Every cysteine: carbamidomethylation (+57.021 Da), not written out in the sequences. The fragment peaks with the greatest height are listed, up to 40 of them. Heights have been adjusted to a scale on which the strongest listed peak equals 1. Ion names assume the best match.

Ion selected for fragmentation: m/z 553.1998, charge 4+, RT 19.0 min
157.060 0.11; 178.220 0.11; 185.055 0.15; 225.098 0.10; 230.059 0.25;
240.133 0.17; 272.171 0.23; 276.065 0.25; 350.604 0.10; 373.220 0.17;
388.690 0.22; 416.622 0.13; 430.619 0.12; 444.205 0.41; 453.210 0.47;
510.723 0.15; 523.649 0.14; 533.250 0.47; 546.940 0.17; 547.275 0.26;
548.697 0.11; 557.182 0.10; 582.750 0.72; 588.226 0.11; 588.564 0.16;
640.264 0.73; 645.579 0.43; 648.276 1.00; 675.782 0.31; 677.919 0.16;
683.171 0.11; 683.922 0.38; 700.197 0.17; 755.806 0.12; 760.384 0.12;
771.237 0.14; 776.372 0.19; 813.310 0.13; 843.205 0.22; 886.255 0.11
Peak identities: y5 (648.276), y11++ (640.264), y10++ (582.750), y4 (533.250), y7++ (453.210), y17+++ (645.579), y7-H2O++ (444.205), y18+++ (683.922), y12++ (675.782), b2 (276.065), y2 (272.171), y6++ (388.690), y6 (776.372), y3 (373.220), b6 (700.197), y15+++ isotope (588.564), y8++ (510.723), b9++ (523.649), y14++ (813.310), b7++ (430.619), y15+++ (588.226), precursor-H2O++++ (548.697), b6++ (350.604)
Putative peptide: CDGDHDCADGSDEKDCTPR (confidence 99%)
Theoretical neutral mass: 2208.7743 Da | Share of listed intensity explained: 74% | Bonds covered: 15 of 18 | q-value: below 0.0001 | Protein match: Prolow-density lipoprotein receptor-related protein 1 (LRP1, Q07954) | Precursor neutral mass: 2208.770 Da

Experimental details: The sample originates from Homo sapiens. Sample details: material: retinal pigment epithelium, organelle-enriched fraction; clinical group: no AMD (Minnesota Grading System stage 1). Digestion was done with trypsin. Which instrument? Orbitrap Fusion Lumos.